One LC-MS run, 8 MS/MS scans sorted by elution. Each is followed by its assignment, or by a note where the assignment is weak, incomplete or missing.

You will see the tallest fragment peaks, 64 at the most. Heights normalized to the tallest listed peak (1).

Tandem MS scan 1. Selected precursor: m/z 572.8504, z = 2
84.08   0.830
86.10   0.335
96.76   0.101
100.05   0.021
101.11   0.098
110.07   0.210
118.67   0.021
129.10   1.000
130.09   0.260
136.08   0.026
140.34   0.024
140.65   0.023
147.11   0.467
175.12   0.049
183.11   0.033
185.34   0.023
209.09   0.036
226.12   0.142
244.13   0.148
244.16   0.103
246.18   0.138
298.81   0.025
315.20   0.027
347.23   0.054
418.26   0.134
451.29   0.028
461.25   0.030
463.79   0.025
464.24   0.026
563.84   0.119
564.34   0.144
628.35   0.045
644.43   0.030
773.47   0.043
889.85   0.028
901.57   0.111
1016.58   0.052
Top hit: KDKELIATVK (secure)
Peak identities: 147.11 is y1 | 246.18 is y2 | 347.23 is y3 | 418.26 is y4 | 644.43 is y6 | 773.47 is y7 | 901.57 is y8 | 451.29 is y8^2 | 1016.58 is y9 | 244.13 is b2 | 129.10 is y1-H2O | 130.09 is y1-NH3 | 226.12 is b2-H2O | 101.11 is a1 | 563.84 is precursor-H2O^2 | 564.34 is precursor-NH3^2 | 84.08 is immonium K-NH3 | 86.10 is immonium L/I

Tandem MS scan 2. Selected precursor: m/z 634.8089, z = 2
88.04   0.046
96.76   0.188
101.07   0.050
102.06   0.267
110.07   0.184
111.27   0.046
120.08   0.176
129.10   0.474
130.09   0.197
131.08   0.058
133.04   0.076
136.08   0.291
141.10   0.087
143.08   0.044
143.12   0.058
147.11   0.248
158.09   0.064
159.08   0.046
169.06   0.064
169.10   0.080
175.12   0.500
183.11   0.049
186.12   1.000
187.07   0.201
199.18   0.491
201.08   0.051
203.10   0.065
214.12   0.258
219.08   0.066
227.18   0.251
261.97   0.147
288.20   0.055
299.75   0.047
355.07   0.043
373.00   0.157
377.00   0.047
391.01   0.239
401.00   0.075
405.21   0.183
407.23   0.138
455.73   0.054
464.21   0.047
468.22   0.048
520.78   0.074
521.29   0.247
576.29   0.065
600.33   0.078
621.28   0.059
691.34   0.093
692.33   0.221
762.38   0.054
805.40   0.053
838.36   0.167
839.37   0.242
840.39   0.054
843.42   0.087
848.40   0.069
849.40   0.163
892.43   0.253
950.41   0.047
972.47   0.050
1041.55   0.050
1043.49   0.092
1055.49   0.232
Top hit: NVYSIATDGSNK (secure)
Peak identities: 147.11 is y1 | 405.21 is y4 | 621.28 is y6 | 692.33 is y7 | 805.40 is y8 | 892.43 is y9 | 1055.49 is y10 | 214.12 is b2 | 464.21 is b4 | 129.10 is y1-H2O | 130.09 is y1-NH3 | 186.12 is a2 | 88.04 is immonium D | 136.08 is immonium Y

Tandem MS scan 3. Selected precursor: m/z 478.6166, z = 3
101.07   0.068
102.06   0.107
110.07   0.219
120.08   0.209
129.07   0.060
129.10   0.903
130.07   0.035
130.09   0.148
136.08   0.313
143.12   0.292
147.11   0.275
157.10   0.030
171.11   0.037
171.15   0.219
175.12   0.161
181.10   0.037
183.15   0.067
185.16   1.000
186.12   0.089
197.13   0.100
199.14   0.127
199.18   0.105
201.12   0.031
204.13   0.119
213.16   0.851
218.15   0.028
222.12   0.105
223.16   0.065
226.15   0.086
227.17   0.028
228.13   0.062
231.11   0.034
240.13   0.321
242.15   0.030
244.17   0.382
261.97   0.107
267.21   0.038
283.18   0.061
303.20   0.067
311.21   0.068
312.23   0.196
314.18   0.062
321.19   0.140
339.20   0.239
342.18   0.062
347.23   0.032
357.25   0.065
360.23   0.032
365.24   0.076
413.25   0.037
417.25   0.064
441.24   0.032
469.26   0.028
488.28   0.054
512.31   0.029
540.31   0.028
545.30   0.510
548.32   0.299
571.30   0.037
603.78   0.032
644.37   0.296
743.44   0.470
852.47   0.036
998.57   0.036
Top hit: (pyro)-QKVPGKEEVVLPK (secure)
Peak identities: 147.11 is y1 | 244.17 is y2 | 357.25 is y3 | 548.32 is y10^2 | 240.13 is b2 | 339.20 is b3 | 644.37 is b12^2 | 129.10 is y1-H2O | 130.09 is y1-NH3 | 226.15 is y2-H2O | 222.12 is b2-H2O | 321.19 is b3-H2O | 311.21 is a3 | 283.18 is PGK internal | 101.07 is immonium Q | 102.06 is immonium E
Further peaks fit a co-eluting peptide: LVVVGAGGVGK (2+), giving 204.13 is y2 | 213.16 is b2 | 303.20 is y3 | 312.23 is b3 | 360.23 is y4 | 417.25 is y5 | 488.28 is y6 | 545.30 is y7 | 743.44 is y9

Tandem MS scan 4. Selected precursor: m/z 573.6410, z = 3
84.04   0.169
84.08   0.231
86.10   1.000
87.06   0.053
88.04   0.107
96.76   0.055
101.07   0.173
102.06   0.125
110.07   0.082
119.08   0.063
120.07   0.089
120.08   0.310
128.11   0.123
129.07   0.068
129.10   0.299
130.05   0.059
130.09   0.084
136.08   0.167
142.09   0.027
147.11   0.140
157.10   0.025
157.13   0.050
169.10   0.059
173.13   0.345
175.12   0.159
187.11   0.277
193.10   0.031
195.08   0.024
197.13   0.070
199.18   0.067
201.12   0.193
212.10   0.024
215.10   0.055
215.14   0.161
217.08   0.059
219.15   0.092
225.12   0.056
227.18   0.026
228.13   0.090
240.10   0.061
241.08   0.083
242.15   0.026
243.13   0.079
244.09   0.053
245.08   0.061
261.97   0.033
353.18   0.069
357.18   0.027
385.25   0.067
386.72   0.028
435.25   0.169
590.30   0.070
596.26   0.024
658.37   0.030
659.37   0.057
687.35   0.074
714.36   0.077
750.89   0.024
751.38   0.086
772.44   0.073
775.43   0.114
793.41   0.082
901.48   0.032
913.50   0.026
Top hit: VTQQLNEIFKQNEK (uncertain)
Peak identities: 147.11 is y1 | 793.41 is y6 | 201.12 is b2 | 129.10 is y1-H2O | 130.09 is y1-NH3 | 687.35 is y11-NH3^2 | 750.89 is y12-H2O^2 | 751.38 is y12-NH3^2 | 173.13 is a2 | 357.18 is LNE internal | 84.04 is immonium E-H2O | 84.08 is immonium K-NH3 | 86.10 is immonium L/I | 87.06 is immonium N | 101.07 is immonium Q | 102.06 is immonium E | 120.08 is immonium F

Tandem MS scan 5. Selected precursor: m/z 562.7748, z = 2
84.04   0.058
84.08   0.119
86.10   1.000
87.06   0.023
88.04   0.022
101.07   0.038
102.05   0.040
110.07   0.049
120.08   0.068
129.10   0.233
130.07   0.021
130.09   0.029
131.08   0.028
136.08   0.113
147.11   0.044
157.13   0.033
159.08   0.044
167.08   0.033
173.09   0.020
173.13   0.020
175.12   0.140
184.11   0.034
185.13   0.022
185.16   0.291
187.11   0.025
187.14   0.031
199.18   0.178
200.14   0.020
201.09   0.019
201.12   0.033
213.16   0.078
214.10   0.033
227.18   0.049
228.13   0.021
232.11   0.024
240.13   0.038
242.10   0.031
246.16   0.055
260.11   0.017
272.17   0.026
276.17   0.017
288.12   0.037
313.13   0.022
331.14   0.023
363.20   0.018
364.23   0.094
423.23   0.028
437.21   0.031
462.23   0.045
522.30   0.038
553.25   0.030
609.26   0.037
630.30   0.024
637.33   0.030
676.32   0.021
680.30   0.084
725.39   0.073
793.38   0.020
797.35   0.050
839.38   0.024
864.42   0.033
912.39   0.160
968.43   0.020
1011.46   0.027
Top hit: IVDC(cam)DVFTR (secure)
Peak identities: 175.12 is y1 | 276.17 is y2 | 423.23 is y3 | 522.30 is y4 | 637.33 is y5 | 797.35 is y6 | 912.39 is y7 | 1011.46 is y8 | 213.16 is b2 | 185.16 is a2 | 86.10 is immonium L/I | 88.04 is immonium D | 120.08 is immonium F

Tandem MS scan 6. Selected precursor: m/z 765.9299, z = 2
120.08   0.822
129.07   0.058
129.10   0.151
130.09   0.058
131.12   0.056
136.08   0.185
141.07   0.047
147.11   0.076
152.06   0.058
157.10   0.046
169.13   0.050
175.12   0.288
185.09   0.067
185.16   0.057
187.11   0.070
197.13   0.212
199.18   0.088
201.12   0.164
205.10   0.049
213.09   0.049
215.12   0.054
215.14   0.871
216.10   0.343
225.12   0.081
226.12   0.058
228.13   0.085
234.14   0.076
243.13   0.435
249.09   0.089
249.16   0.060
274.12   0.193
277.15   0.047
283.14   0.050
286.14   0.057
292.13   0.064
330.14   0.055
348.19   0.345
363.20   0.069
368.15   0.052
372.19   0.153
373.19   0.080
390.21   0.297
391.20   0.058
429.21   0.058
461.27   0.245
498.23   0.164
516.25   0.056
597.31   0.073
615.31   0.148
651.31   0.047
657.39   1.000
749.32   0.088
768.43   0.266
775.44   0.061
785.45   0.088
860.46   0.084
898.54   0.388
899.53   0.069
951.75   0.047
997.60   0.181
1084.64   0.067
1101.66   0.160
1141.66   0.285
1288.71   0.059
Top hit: EIFGSVIQPVINSK (secure)
Peak identities: 147.11 is y1 | 234.14 is y2 | 348.19 is y3 | 461.27 is y4 | 657.39 is y6 | 785.45 is y7 | 898.54 is y8 | 997.60 is y9 | 1084.64 is y10 | 1141.66 is y11 | 1288.71 is y12 | 243.13 is b2 | 129.10 is y1-H2O | 130.09 is y1-NH3 | 768.43 is y7-NH3 | 225.12 is b2-H2O | 372.19 is b3-H2O | 429.21 is b4-H2O | 516.25 is b5-H2O | 615.31 is b6-H2O | 215.14 is a2 | 169.13 is PV-CO internal | 187.11 is SV internal | 197.13 is PV internal | 205.10 is FG internal | 226.12 is QP internal | 228.13 is IN internal | 274.12 is FGS-H2O internal | 292.13 is FGS internal | 391.20 is FGSV internal | 120.08 is immonium F

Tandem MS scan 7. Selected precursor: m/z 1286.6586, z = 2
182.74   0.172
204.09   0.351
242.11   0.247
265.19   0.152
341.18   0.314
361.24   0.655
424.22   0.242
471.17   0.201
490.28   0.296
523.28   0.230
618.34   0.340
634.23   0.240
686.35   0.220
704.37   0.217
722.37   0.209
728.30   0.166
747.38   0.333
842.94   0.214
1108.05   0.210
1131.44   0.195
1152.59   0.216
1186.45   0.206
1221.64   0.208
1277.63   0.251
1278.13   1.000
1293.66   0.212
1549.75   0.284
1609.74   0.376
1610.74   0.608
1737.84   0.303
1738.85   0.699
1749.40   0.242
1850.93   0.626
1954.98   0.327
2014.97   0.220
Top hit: GTTVSLYLKEEAQEYLEQETLK (probable)
Peak identities: 361.24 is y3 | 490.28 is y4 | 618.34 is y5 | 747.38 is y6 | 1152.59 is y9 | 1609.74 is y13 | 1737.84 is y14 | 1850.93 is y15 | 722.37 is b7 | 1221.64 is b11 | 1549.75 is b14 | 1954.98 is b17 | 242.11 is b3-H2O | 341.18 is b4-H2O | 704.37 is b7-H2O | 1277.63 is precursor-H2O^2 | 1278.13 is precursor-NH3^2 | 1610.74 is y13 13C

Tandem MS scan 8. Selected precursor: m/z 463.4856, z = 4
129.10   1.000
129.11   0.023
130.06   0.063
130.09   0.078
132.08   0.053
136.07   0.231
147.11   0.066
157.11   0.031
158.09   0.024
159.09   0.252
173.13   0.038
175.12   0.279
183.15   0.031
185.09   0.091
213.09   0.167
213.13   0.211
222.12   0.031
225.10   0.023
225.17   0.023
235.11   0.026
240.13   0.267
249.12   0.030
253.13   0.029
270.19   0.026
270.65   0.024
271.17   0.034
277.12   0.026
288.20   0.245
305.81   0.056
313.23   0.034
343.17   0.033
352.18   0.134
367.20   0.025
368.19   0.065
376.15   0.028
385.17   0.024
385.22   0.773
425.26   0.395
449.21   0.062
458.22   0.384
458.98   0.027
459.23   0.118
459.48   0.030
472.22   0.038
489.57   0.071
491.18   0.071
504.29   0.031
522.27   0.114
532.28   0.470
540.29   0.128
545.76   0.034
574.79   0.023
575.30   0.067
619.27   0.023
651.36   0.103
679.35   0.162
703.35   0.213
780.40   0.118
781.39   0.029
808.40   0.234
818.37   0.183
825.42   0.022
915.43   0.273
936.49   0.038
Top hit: RLDFFEKPDYDHLR (secure)
Peak identities: 175.12 is y1 | 288.20 is y2 | 425.26 is y3 | 213.13 is y3^2 | 540.29 is y4 | 270.65 is y4^2 | 703.35 is y5 | 352.18 is y5^2 | 818.37 is y6 | 915.43 is y7 | 458.22 is y7^2 | 305.81 is y7^3 | 522.27 is y8^2 | 489.57 is y11^3 | 270.19 is b2 | 385.22 is b3 | 532.28 is b4 | 679.35 is b5 | 808.40 is b6 | 936.49 is b7 | 574.79 is b9^2 | 157.11 is y1-H2O | 158.09 is y1-NH3 | 271.17 is y2-NH3 | 343.17 is y5-H2O^2 | 449.21 is y7-H2O^2 | 367.20 is b3-H2O | 368.19 is b3-NH3 | 129.11 is a1 | 504.29 is a4 | 651.36 is a5 | 780.40 is a6 | 458.98 is precursor-H2O^4 | 459.23 is precursor-NH3^4 | 185.09 is PD-CO internal | 213.09 is PD internal | 249.12 is FE-CO internal | 277.12 is FE internal | 376.15 is PDY internal | 491.18 is PDYD internal | 136.07 is immonium Y

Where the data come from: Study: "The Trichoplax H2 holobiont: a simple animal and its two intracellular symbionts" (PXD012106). Material from Trichoplax sp. H2 was analysed. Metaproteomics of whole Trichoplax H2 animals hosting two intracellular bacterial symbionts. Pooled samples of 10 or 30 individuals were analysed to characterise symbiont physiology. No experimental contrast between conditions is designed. Sample details: material: whole animals. Protein cleavage by trypsin. Precursors were fragmented using HCD; instrument: Q Exactive.